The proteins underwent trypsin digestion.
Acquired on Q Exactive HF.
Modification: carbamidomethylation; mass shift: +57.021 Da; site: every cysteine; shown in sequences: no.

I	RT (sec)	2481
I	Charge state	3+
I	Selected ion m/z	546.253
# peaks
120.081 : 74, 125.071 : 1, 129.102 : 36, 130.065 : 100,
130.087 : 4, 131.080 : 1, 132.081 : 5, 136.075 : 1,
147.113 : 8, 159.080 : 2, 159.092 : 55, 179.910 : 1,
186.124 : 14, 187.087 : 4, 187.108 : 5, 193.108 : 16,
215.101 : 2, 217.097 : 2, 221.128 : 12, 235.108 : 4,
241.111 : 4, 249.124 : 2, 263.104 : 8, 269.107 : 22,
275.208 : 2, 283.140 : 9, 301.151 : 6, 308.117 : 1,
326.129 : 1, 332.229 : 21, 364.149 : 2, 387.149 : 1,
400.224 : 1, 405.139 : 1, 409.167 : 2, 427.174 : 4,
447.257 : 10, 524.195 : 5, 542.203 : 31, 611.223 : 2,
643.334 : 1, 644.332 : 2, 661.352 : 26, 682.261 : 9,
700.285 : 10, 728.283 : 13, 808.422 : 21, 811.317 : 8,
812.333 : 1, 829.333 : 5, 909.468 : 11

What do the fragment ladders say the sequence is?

Since the precursor at m/z 546.253 has charge 3+, its neutral mass is 1635.737 Da.

y series | from C-terminus | start H2O + H+ (19.018):
y1 147.113: +128.095 = K
y2 275.208: +128.095 = K
y3 332.229: +57.021 = G
y4 447.257: +115.028 = D
y6 661.352: +214.095 = perhaps D + V (order unknown)
y7 808.422: +147.070 = F
y8 909.468: +101.046 = T
Beyond the last y ion, up to the whole peptide (MH+): 727.28 = a gap, left open

The b series goes from the N-terminus, and its starting value is a proton (1.007):
b2 269.107: +268.100 = perhaps H + M (order unknown)
b3 326.129: +57.022 = G
b4 427.174: +101.045 = T
b5 542.203: +115.029 = D
b6 728.283: +186.080 = W
b7 829.333: +101.050 = T

Putting the steps together: (268.100 Da)GTDWTF(214.095 Da)DGKK. This is not a full sequence.

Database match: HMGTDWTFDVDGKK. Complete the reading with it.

The gap of 268.100 is HM, calculated 268.099.
The gap of 214.095 is DV, calculated 214.095.
The whole peptide comes to 1635.735 Da, against 1635.737 measured.

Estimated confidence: confident, 99%
Interpreted peaks: 147.113 = y1 +K; 275.208 = y2 +K; 332.229 = y3 +G; 447.257 = y4 +D; 661.352 = y6 +DV; 808.422 = y7 +F; 909.468 = y8 +T; 269.107 = b2 +HM; 326.129 = b3 +G; 427.174 = b4 +T; 542.203 = b5 +D; 728.283 = b6 +W; 829.333 = b7 +T; 129.102 = y1-H2O; 130.087 = y1-NH3; 308.117 = b3-H2O; 409.167 = b4-H2O; 524.195 = b5-H2O; 811.317 = b7-H2O; 241.111 = a2; 700.285 = a6; 186.124 = int(GK); 187.108 = int(DV-CO); 215.101 = int(DV); 221.128 = int(TF-CO); 235.108 = int(FD-CO); 249.124 = int(TF); 263.104 = int(FD); 301.151 = int(DGK); 364.149 = int(TFD); 387.149 = int(DVDG); 120.081 = immonium F; 159.092 = immonium W